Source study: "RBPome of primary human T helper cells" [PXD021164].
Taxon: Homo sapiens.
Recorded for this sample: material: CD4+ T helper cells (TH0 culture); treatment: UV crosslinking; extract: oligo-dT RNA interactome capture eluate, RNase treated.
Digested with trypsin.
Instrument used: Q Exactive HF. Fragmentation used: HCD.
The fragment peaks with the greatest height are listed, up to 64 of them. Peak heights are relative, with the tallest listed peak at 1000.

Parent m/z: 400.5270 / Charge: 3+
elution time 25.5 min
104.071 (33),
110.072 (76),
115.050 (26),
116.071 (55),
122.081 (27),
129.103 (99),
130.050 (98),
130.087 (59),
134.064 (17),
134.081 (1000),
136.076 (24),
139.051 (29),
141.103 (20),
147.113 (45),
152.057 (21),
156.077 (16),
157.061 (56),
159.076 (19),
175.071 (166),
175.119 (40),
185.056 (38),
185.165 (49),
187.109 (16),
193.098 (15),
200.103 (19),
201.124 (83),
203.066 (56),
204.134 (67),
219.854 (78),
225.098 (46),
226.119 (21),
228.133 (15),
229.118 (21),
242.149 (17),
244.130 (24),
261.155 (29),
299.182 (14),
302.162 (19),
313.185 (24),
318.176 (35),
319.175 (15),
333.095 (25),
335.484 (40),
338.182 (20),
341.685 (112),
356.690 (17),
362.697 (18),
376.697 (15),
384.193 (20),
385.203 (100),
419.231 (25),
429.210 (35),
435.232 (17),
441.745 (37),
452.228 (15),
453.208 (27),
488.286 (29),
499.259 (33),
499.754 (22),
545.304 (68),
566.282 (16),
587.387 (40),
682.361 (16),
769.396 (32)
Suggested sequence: DSDLSH[+57.0215]VQNK
Reliability: tentative
Not ruled out: nothing close
Assigned peaks: imm. H at 110.072; y1-H2O at 129.103; y1-NH3 at 130.087; y1 at 147.113; a2 at 175.071; b2-H2O at 185.056; b2 at 203.066; y2-NH3 at 244.130; y2 at 261.155; y5++ at 341.685; y6++ at 385.203; y7++ at 441.745; y4 at 488.286; y8++ at 499.259; y5 at 682.361; y6 at 769.396